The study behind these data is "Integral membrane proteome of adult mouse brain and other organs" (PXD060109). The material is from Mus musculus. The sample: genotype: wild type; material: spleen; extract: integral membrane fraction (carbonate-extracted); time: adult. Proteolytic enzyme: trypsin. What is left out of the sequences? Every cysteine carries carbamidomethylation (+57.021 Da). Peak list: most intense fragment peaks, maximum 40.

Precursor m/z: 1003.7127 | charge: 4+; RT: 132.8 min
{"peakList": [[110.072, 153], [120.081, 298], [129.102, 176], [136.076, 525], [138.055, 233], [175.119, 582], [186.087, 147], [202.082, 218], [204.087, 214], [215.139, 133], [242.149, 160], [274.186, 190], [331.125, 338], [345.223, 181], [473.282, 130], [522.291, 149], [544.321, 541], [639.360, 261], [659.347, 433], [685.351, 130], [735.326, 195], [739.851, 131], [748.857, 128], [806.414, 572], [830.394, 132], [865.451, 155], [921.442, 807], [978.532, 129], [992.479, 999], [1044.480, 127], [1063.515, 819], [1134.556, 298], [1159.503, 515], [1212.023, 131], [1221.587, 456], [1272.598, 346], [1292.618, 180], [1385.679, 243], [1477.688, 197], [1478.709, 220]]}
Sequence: LQIHFPELEDDGTYTCEASNTLGQASAAADFDAQAVR
Chance of being right: 99%
Modified residues: only the fixed ones | Formula: C171H259N47O63S | Theoretical neutral mass: 4010.8229 Da | Error: -0.3 ppm | Intensity explained: 73% | Protein's organism: Mus musculus | Precursor neutral mass: 4010.822 Da | Order not shown by the fragments: L1-Q2, I3-F5, P6-E7, E9-L22, G23-Q24
Fragment ions:
992.48,y9
1063.52,y10
921.44,y8
175.12,y1
806.41,y7
544.32,y5
136.08,imm. Y
1221.59,y12
659.35,y6
1134.56,y11
120.08,imm. F
639.36,b5
202.08,internal SN
1477.69,y15
274.19,y2
345.22,y3
1292.62,y13
242.15,b2
865.45,b7
110.07,imm. H
186.09,internal GQ
215.14,internal TL
739.85,b13-NH3++
473.28,y4
978.53,b8